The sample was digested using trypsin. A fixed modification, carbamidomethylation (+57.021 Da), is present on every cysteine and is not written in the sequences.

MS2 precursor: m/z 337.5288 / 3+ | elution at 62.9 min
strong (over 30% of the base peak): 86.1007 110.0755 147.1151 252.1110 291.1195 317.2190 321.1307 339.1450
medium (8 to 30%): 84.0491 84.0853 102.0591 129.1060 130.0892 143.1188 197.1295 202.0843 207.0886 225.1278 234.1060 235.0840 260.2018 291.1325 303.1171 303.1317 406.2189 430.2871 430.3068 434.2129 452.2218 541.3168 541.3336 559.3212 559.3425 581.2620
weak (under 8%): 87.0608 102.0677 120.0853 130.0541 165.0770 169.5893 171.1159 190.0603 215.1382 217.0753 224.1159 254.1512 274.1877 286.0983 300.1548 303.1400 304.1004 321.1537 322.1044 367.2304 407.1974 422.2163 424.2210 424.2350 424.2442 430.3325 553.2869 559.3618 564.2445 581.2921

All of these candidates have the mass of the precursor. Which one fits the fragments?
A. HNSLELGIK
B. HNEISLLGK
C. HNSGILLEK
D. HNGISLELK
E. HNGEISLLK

Answer: A

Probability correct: 99%
Fragment annotation: 147.1151 = y1 +K; 260.2018 = y2 +I; 317.2190 = y3 +G; 430.3068 = y4 +L; 559.3425 = y5 +E; 252.1110 = b2 +HN; 339.1450 = b3 +S; 452.2218 = b4 +L; 581.2620 = b5 +E; 291.1325 = b5(2+); 541.3336 = y5-18; 235.0840 = b2-17; 321.1307 = b3-18; 434.2129 = b4-18; 564.2445 = b5-17; 424.2210 = b8-17(2+); 224.1159 = a2; 424.2350 = a4; 202.0843 = int(NS); 300.1548 = int(ELG)